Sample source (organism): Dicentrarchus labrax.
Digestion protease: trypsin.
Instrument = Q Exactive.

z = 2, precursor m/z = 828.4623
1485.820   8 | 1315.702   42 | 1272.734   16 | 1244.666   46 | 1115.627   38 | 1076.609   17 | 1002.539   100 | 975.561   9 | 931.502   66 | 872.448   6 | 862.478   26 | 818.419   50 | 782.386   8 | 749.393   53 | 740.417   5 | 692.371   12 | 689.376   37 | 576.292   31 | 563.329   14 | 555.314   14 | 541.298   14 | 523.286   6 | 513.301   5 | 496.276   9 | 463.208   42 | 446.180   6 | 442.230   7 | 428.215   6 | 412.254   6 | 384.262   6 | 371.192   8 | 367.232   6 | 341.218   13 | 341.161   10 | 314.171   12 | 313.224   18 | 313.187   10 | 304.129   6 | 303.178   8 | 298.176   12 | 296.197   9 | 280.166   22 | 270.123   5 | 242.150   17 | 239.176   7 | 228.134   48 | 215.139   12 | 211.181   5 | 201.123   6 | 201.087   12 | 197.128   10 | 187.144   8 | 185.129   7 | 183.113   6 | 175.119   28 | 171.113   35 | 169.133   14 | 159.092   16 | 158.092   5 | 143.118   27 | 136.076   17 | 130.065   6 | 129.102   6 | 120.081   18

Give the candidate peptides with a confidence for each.
AVGLAELALELLC[+57.0215]QR
Match probability: 99%
Alternatives: n/a

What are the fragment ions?
143.118,a2
158.092,y1-NH3
171.113,b2
175.119,y1
185.129,int(LA)
201.087,int(AE)
228.134,b3
242.150,int(GLA)
303.178,y2
313.224,a4
314.171,int(LAE)
341.218,b4
371.192,int(GLAE)
384.262,a5
412.254,b5
446.180,y3-NH3
463.208,y3
513.301,a6
523.286,b6-H2O
541.298,b6
576.292,y4
689.376,y5
818.419,y6
931.502,y7
1002.539,y8
1115.627,y9
1244.666,y10
1315.702,y11
1485.820,y13

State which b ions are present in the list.
b2, b3, b4, b5 and b6.

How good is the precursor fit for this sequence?
The m/z should be 828.4611 in theory, so the error is +1.5 ppm.